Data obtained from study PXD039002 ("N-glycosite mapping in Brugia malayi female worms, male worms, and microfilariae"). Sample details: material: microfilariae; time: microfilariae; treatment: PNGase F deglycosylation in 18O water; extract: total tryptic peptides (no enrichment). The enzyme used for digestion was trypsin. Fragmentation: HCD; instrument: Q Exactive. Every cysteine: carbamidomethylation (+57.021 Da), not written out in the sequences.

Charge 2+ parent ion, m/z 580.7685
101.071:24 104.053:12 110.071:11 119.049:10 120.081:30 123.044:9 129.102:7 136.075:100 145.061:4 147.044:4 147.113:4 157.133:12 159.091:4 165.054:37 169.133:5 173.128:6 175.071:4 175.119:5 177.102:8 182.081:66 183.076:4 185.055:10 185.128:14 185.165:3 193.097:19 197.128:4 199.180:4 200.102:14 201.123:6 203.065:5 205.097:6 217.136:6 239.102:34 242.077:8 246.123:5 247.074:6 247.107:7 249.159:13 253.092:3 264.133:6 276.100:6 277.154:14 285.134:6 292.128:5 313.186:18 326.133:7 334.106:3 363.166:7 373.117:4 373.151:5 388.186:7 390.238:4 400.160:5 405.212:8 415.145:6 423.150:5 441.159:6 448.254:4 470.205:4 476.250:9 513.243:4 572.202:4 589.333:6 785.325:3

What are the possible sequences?
- LAQYLMDSGY (prob. 0.99)

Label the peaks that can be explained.
136.08,immonium Y
182.08,y1
239.10,y2
101.07,immonium Q
313.19,b3
277.15,YL internal
200.10,AQ internal
185.13,b2
249.16,YL-CO internal
157.13,a2
104.05,immonium M
185.06,DS-H2O internal
476.25,b4
405.21,QYL internal
363.17,AQY internal
326.13,y3
247.07,MD internal
264.13,QY-CO internal
589.33,b5
441.16,y4
292.13,QY internal
203.07,DS internal
423.15,y4-H2O
175.07,DS-CO internal
572.20,y5
448.25,a4
145.06,SG internal
334.11,MDS internal

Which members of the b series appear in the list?
b2, b3, b4 and b5.

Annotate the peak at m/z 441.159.
The ion y4 gives the peak at m/z 441.159; it corresponds to the last 4 residues (DSGY), charge 1+.